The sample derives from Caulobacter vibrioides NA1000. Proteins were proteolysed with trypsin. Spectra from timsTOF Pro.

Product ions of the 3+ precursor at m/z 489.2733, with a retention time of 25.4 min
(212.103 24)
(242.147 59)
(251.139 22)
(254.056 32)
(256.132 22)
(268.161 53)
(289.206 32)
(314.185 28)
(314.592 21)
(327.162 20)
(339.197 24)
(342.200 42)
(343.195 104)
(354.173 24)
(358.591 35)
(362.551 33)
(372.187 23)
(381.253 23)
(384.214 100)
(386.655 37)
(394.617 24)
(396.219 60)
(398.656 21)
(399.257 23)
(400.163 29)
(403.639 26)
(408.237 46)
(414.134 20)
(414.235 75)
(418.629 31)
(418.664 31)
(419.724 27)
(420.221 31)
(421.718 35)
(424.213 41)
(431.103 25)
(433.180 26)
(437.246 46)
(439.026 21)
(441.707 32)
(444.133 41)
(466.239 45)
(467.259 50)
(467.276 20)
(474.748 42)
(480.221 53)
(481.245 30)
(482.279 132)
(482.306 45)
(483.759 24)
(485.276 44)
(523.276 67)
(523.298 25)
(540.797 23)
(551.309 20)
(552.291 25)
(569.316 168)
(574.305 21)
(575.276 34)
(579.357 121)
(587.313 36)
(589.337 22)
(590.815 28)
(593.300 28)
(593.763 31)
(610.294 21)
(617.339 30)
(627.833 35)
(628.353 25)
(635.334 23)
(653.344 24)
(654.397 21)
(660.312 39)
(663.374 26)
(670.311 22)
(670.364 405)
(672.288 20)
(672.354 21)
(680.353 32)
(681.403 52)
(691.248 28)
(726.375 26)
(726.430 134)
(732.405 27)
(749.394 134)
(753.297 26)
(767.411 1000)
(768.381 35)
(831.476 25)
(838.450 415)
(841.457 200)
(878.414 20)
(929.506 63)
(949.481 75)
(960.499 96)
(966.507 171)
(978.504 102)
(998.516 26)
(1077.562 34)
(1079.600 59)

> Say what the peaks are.
internal-LQ = 242.147; b3-H2O = 268.161; internal-TLQ = 343.195; y7 2+ = 384.214; internal-IATL = 399.257; y3-NH3 = 408.237; internal-ATLQ = 414.235; y8 2+ = 419.724; y9-H2O 2+ = 474.748; internal-PTSGH = 480.221; y4 = 482.279; b5-H2O = 482.306; y9 2+ = 483.759; y5-H2O = 551.309; y5-NH3 = 552.291; y5 = 569.316; y11 2+ = 590.815; internal-PTSGHI = 593.300; y12-H2O 2+ = 617.339; y6-NH3 = 653.344; y6 = 670.364; b7-H2O = 681.403; y7-H2O = 749.394; y7 = 767.411; y8 = 838.450; y9-NH3 = 949.481; y9 = 966.507; y10 = 1079.600

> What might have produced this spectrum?
- TIATLQAPTSGHIR: 0.99
Probable co-eluting peptide: HDFPLPPR, charge 2, m/z 489.76; its peaks: b3 = 400.163; y5 = 579.357; b5 = 610.294; y6 = 726.430; y7 = 841.457